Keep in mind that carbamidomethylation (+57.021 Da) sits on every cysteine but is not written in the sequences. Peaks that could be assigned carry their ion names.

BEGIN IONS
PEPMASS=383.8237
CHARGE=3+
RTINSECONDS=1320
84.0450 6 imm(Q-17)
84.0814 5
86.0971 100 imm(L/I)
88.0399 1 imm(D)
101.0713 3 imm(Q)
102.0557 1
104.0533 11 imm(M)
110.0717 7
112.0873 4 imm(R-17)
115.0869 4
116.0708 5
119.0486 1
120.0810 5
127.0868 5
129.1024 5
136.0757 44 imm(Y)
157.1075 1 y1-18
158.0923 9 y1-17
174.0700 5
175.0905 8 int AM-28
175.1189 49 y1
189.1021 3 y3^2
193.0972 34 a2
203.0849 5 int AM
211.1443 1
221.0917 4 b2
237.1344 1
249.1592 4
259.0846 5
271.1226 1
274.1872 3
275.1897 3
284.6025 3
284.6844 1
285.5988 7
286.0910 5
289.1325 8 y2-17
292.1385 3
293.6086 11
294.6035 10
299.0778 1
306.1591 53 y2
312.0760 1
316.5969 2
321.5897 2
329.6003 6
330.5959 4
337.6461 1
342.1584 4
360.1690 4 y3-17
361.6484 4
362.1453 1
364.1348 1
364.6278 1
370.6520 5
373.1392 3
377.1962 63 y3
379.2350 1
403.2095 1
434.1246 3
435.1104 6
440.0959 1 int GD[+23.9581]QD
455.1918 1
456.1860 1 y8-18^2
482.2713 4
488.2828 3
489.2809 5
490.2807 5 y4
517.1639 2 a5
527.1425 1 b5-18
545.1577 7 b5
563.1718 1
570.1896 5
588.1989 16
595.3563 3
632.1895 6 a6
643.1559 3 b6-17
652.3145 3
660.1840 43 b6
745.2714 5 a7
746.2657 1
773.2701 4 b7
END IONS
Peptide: GYGDQDLAMR and an aluminium ion in place of three protons (+23.958 Da), position not fixed by the fragments
ID confidence: 90%
Neutral mass: 1148.449 Da

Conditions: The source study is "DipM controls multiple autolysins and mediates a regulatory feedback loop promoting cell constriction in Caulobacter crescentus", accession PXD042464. The sample comes from Caulobacter vibrioides. The sample: strain: NA1000 derivative; material: cells; extract: anti-FLAG co-immunoprecipitation after formaldehyde crosslinking. For digestion, trypsin was used. Data were collected with HCD fragmentation on Q Exactive Plus.